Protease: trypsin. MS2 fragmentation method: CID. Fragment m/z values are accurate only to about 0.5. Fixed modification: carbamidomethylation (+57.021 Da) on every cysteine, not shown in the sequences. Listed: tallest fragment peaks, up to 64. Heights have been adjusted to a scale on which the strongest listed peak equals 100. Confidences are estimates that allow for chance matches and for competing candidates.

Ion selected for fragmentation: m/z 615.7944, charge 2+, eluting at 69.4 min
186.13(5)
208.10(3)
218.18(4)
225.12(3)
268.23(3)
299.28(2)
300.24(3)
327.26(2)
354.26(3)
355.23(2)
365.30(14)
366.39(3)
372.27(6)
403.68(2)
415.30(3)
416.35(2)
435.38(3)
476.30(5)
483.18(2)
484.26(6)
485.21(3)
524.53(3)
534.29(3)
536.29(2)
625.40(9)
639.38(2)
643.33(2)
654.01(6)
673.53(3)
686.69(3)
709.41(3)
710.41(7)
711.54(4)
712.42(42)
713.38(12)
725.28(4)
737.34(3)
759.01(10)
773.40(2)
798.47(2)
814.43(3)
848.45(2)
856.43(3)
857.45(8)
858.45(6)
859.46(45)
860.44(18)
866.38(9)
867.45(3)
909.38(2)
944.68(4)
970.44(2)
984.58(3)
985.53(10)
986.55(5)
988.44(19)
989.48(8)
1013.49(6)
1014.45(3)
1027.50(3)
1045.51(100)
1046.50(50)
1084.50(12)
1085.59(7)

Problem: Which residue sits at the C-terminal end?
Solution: K, that is, lysine.

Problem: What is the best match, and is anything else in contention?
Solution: GKGEFSMEFAK [99%]

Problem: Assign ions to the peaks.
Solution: 218.18 (y2), 365.30 (y3), 625.40 (y5), 712.42 (y6), 859.46 (y7), 988.44 (y8), 1045.51 (y9), 186.13 (b2), 372.27 (b4), 737.34 (b7), 866.38 (b8), 1013.49 (b9), 1084.50 (b10), 476.30 (y4-H2O), 970.44 (y8-H2O), 1027.50 (y9-H2O), 225.12 (b3-H2O), 354.26 (b4-H2O), 848.45 (b8-H2O), 709.41 (a7), 985.53 (a9), 366.39 (y3 isotope), 713.38 (y6 isotope), 860.44 (y7 isotope), 867.45 (b8 isotope), 989.48 (y8 isotope), 1014.45 (b9 isotope), 1046.50 (y9 isotope), 1085.59 (b10 isotope)

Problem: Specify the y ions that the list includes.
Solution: y2, y3, y5, y6, y7, y8 and y9.

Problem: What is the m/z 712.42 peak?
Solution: The signal at m/z 712.42 corresponds to y6, namely the last 6 residues (SMEFAK), charge 1+.

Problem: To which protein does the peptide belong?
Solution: Elongation factor G 2 (fusA2, Q6MP77, Bdellovibrio bacteriovorus), residues 667 to 677.

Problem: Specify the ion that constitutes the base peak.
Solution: The identity of the m/z 1045.51 peak is y9: the last 9 residues (GEFSMEFAK), charge 1+.